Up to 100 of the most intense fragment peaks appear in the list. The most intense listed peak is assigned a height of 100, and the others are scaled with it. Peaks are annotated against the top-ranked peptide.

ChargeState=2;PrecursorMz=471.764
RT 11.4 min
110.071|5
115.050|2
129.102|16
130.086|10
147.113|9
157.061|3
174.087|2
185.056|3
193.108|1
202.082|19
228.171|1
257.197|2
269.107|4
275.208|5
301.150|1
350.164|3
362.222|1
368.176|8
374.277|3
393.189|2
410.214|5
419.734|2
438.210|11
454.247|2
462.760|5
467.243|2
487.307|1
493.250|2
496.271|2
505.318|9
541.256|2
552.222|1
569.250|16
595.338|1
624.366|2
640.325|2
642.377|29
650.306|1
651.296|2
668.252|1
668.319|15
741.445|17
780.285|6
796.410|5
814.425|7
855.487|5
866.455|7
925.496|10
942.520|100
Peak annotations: 110.07 immonium H, 129.10 y1-H2O+, 130.09 y1-NH3+, 147.11 y1+, 174.09 a2+, 185.06 b2-NH3+, 202.08 b2+, 228.17 int(VK), 257.20 y2-H2O+, 269.11 int(HM), 275.21 y2+, 301.15 b3+, 368.18 int(VHM), 374.28 y3+, 410.21 a4+, 419.73 y7-NH3++, 438.21 b4+, 462.76 prec-H2O++, 467.24 int(VHMV), 487.31 y4-H2O+, 496.27 int(HMVK), 505.32 y4+, 541.26 a5+, 552.22 b5-NH3+, 569.25 b5+, 640.33 a6+, 642.38 y5+, 650.31 b6-H2O+, 651.30 b6-NH3+, 668.32 b6+, 741.45 y6+, 796.41 b7+, 855.49 y7+, 942.52 prec+
First choice: SNVHMVKK
Certainty: confident, 99%
Could also be: -
Elemental formula: C40H71N13O11S
Calculated mass: 941.5117 Da
Intensity explained: 87%
Cleavages seen: 7 of 7
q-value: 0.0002
Protein match: KN motif and ankyrin repeat domain-containing protein 2 (KANK2, Q63ZY3)
Protein positions: 397-404
Taxon: Homo sapiens
Neutral mass: 941.513 Da
Residues the ladder does not order: none

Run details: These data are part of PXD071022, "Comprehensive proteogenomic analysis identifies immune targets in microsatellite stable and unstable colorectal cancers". The biological material was derived from Homo sapiens. HLA class I immunopeptidomics of primary colorectal tumours was combined with matched RNA-seq. The aim was to find tumour-associated and aberrantly expressed tumour-specific antigens, and to test whether microsatellite-stable tumours are antigen poor compared with microsatellite-unstable ones. Each tumour gave one immunoprecipitation, injected twice. Conditions of this sample: material: primary tumor tissue (colon); clinical group: gastrointestinal stromal tumor; extract: HLA class I peptides (W6/32 immunoprecipitation). Note that the peptides were measured with no protease digestion. Spectra were acquired on Orbitrap Ascend.